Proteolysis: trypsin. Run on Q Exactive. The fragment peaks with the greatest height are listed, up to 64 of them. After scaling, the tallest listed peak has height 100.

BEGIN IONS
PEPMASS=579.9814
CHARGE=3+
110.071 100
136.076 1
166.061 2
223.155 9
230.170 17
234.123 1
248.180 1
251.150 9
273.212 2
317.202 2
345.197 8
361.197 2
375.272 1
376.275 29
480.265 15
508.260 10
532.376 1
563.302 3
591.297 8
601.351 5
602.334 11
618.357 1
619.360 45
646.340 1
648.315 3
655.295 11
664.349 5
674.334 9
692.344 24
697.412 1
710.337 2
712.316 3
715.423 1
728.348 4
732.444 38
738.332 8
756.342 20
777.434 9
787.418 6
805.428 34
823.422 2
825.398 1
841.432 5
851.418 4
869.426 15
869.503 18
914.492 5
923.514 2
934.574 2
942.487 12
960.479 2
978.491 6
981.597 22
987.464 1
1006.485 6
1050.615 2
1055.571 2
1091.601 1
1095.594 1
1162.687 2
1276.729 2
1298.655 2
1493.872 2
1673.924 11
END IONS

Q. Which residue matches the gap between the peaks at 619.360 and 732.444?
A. The step is 113.084; leucine or isoleucine (L/I) has residue mass 113.084 and matches it.

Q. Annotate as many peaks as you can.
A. 376.275 y1 +K[+229.1629], 619.360 y3 +QD, 732.444 y4 +L, 869.503 y5 +H, 345.197 b1 +[+229.1629]-D, 508.260 b2 +Y, 655.295 b3 +M[+15.9949], 756.342 b4 +T, 869.426 b5 +L, 1006.485 b6 +H, 601.351 y3-H2O, 602.334 y3-NH3, 715.423 y4-NH3, 591.297 b3-CH4SO, 692.344 b4-CH4SO, 738.332 b4-H2O, 805.428 b5-CH4SO, 851.418 b5-H2O, 942.487 b6-CH4SO, 1055.571 b7-CH4SO, 1298.655 b9-CH4SO, 317.202 a1, 480.265 a2, 728.348 a4, 841.432 a5, 978.491 a6, 223.155 int. LH-CO, 251.150 int. LH, 110.071 immonium H, 136.076 immonium Y, 230.170 intact tag

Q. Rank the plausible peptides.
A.
- [+229.1629]-DYM[+15.9949]TLHLQDK[+229.1629] | 0.99

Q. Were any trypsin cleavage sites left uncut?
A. Zero.

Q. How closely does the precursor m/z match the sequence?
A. The calculated m/z comes out at 579.9797, for an error of +2.9 ppm.